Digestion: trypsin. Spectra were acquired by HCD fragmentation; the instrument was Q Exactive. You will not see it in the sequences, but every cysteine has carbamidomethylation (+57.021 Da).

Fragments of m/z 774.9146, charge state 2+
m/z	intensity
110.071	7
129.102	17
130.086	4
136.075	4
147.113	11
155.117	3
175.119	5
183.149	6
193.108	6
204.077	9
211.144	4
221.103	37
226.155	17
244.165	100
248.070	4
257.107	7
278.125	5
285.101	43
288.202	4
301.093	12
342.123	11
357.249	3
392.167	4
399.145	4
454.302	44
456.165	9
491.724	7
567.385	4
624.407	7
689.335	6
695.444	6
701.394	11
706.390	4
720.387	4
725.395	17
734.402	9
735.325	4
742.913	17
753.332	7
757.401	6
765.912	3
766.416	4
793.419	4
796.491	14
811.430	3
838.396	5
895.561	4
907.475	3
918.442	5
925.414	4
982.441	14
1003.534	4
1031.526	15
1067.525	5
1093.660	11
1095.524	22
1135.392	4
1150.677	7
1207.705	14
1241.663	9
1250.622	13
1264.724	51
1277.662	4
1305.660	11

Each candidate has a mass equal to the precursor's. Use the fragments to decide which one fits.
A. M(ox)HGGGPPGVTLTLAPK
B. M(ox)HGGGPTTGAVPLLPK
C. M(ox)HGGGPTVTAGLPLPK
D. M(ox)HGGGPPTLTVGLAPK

Option C: M(ox)HGGGPTVTAGLPLPK.

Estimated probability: 99%
Fragment assignments: 147.113 (y1 +K), 244.165 (y2 +P), 357.249 (y3 +L), 454.302 (y4 +P), 567.385 (y5 +L), 624.407 (y6 +G), 695.444 (y7 +A), 796.491 (y8 +T), 895.561 (y9 +V), 1093.660 (y11 +PT), 1150.677 (y12 +G), 1207.705 (y13 +G), 1264.724 (y14 +G), 701.394 (y15²⁺ +H), 285.101 (b2 +M(ox)H), 342.123 (b3 +G), 399.145 (b4 +G), 456.165 (b5 +G), 753.332 (b8 +PTV), 925.414 (b10 +TA), 982.441 (b11 +G), 491.724 (b11²⁺), 1095.524 (b12 +L), 1305.660 (b14 +PL), 129.102 (y1-H2O), 130.086 (y1-NH3), 226.155 (y2-H2O), 221.103 (b2-CH4SO), 278.125 (b3-CH4SO), 392.167 (b5-CH4SO), 689.335 (b8-CH4SO), 735.325 (b8-H2O), 918.442 (b11-CH4SO), 1031.526 (b12-CH4SO), 1241.663 (b14-CH4SO), 257.107 (a2), 1067.525 (a12), 1277.662 (a14), 742.913 (precursor-CH4SO²⁺), 765.912 (precursor-H2O²⁺), 183.149 (int. LP-CO), 211.144 (int. LP), 110.071 (imm H), 766.416 (precursor-H2O²⁺+i)